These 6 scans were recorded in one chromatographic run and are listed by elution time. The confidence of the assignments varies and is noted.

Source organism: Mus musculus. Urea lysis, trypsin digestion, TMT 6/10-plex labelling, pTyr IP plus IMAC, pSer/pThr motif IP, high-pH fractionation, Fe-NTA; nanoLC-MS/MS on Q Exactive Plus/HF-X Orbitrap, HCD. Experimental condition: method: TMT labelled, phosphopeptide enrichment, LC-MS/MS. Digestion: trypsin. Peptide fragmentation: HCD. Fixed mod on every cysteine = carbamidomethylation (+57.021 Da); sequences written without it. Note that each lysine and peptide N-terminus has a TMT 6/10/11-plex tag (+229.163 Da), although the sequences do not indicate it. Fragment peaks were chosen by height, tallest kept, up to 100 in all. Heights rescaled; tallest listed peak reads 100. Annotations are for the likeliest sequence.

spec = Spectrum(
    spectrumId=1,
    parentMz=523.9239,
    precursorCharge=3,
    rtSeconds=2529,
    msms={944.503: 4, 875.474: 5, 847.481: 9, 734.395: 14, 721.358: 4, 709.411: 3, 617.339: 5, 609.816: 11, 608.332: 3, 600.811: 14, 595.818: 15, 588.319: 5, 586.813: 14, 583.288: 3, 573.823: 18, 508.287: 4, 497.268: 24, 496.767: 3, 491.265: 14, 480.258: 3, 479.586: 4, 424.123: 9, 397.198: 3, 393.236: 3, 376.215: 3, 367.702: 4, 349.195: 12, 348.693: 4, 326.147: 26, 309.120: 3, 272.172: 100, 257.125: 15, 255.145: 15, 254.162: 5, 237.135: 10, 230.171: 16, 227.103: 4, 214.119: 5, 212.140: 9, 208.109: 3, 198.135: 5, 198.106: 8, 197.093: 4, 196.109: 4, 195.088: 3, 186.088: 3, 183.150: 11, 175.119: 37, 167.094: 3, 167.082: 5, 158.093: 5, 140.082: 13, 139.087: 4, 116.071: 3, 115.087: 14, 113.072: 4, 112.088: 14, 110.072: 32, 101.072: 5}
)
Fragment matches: no assignments
ID: no reliable match
Observed mass: 1568.750 Da

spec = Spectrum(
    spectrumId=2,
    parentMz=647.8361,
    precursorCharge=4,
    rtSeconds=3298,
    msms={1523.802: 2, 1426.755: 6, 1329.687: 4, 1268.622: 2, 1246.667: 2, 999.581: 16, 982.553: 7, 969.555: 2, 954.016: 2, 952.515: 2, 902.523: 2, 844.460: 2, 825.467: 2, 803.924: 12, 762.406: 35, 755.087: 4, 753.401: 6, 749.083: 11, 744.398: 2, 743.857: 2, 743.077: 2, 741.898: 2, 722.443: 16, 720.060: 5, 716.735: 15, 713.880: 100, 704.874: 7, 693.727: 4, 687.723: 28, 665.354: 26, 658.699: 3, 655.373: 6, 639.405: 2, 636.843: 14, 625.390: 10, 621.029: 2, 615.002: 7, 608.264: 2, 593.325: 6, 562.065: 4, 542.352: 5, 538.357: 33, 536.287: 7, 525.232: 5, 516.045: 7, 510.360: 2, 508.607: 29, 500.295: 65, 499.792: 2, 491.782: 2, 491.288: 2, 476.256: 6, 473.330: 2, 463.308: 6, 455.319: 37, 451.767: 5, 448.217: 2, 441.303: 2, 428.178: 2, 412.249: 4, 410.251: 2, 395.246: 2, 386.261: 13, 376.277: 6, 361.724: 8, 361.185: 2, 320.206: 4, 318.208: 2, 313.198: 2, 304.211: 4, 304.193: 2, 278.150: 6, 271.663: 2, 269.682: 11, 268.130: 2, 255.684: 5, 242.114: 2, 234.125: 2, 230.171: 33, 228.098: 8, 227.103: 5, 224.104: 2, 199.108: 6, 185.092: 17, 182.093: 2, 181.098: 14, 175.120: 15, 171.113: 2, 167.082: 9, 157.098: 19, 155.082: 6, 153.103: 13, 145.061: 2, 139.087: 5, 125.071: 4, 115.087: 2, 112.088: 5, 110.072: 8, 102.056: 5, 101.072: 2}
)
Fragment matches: no assignments
ID: unassigned
Observed mass: 2587.315 Da

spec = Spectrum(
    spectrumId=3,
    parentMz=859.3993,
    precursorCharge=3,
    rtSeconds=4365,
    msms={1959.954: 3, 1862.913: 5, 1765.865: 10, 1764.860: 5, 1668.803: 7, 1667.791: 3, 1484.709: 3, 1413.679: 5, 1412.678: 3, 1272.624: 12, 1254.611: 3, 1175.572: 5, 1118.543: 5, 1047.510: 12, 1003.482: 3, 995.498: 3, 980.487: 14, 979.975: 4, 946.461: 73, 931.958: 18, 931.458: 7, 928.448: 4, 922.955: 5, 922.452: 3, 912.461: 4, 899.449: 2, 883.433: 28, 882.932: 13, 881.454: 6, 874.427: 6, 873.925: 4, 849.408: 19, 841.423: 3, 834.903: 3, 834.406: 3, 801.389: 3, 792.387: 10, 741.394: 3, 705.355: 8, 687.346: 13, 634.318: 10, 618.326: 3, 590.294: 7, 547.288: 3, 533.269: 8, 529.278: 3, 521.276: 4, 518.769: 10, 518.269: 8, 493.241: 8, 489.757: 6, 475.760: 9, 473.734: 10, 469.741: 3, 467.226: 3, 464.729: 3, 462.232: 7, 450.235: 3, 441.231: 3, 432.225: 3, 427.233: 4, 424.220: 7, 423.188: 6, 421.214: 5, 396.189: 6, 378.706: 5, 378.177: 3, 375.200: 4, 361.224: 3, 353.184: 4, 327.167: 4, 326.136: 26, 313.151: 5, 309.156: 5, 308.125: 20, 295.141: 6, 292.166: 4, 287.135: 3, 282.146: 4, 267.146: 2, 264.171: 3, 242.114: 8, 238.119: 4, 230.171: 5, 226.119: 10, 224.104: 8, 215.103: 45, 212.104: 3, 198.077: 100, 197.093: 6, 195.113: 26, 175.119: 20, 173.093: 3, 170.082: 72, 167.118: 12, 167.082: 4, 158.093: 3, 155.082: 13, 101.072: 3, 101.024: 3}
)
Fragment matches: y1 +R at 175.119; y4 +AEG at 432.225; y6^2 +QG at 309.156; b12 at 1668.803; y1-NH3 at 158.093; Q immonium at 101.072; whole tag at 230.171
ID: FTLQQDMCVVCGSFGQGAEGR
How sure: 0.25
Alternative assignments: TYRAMYDYSAQDEDEVSFR with an M+1 precursor (0.15); something else (0.60)
The evidence is split between these peptides.
Observed mass: 2575.176 Da

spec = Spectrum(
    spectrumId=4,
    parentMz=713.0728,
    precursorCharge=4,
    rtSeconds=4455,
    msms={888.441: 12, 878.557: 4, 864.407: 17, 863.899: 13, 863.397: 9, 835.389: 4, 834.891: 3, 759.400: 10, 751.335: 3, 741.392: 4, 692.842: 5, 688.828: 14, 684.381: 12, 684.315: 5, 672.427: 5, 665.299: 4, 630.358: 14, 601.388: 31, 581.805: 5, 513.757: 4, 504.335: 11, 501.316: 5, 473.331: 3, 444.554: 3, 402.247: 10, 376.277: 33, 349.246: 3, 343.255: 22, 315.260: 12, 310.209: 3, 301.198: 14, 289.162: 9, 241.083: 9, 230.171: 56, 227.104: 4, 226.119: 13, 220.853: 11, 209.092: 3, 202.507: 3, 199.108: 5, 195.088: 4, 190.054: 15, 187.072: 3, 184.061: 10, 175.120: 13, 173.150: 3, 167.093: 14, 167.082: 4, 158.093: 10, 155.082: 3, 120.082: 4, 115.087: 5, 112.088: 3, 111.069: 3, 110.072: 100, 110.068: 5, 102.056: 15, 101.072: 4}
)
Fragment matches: no assignments
ID: no confident match
Observed mass: 2848.262 Da

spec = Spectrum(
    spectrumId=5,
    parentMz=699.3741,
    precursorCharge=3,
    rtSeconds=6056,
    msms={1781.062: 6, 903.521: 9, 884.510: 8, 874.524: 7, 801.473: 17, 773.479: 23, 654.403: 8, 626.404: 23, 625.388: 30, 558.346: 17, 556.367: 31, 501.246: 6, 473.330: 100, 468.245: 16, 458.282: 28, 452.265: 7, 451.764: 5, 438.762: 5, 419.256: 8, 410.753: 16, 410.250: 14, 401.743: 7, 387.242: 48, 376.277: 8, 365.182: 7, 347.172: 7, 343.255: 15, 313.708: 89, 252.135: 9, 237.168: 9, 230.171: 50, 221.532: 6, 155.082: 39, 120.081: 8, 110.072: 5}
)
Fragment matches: no assignments
ID: no confident match
Observed mass: 2095.100 Da

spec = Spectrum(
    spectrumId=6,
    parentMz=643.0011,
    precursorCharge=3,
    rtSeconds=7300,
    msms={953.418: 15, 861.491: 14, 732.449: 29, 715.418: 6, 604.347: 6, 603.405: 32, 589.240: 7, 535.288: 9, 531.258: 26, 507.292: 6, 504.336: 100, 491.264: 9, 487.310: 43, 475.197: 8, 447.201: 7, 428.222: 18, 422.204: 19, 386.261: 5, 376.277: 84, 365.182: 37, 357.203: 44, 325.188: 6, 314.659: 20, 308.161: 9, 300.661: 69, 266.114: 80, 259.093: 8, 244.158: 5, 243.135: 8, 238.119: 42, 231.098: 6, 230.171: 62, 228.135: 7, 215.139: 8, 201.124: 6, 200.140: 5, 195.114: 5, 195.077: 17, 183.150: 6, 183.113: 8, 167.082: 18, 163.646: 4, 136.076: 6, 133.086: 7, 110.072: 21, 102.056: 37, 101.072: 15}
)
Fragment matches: no assignments
ID: not identified
Observed mass: 1925.981 Da